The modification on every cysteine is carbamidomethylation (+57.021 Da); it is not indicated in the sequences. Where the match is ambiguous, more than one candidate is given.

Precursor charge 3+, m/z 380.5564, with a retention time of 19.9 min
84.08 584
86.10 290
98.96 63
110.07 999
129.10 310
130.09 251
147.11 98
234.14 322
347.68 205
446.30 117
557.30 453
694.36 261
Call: RIASEHLVSK
Chance of being right: 90%
Modified residues: none
Calculated monoisotopic mass: 1138.6459 Da
Precursor error: +1.3 ppm
Intensity explained: 98%
Annotated peaks: 110.07: imm. H, 84.08: imm. K-NH3, 557.30: b5, 234.14: y2, 129.10: y1-H2O, 86.10: imm. L/I, 694.36: b6, 130.09: y1-NH3, 347.68: b6(2+), 446.30: y4, 147.11: y1

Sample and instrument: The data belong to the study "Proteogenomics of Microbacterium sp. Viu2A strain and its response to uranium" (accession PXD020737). Origin (species): Microbacterium sp. Sample conditions: strain: Viu2A. The digest was prepared with trypsin. Acquired on Q Exactive HF.